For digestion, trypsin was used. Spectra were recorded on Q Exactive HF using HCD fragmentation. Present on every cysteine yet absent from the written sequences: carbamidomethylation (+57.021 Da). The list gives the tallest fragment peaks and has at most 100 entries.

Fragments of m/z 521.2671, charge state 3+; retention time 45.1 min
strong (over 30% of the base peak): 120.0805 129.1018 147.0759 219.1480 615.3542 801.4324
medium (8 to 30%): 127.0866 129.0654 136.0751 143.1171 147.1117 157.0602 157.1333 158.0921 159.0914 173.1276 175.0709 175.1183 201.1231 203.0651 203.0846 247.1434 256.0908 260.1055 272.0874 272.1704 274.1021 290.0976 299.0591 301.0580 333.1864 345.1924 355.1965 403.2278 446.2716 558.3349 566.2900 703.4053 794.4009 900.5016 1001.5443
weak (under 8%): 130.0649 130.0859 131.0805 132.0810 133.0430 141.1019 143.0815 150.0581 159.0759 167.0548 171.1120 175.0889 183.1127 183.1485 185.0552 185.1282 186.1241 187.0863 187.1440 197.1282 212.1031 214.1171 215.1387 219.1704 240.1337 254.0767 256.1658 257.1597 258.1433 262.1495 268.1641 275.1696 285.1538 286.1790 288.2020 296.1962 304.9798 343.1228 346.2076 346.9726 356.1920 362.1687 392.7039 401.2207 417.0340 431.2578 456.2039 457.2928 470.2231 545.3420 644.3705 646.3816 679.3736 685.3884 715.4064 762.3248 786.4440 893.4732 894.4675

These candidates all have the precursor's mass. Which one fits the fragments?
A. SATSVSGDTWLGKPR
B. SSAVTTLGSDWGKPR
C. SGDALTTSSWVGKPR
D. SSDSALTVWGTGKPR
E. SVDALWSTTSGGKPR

D: SSDSALTVWGTGKPR.

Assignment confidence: firm
Assignments: {"y(7)": 801.4324, "y(6)": 615.3542, "a(2)": 147.0759, "imm(W)": 159.0914, "y(1)": 175.1183, "b(2)": 175.0709, "y(9)": 1001.5443, "b(2)-H2O": 157.0602, "y(2)": 272.1704, "y(8)": 900.5016, "DSA-H2O internal": 256.0908, "b(3)-H2O": 272.0874, "DSA internal": 274.1021, "y(5)": 558.3349, "b(3)": 290.0976, "y(1)-NH3": 158.0921, "y(7)²⁺": 401.2207, "y(7)-NH3²⁺": 392.7039}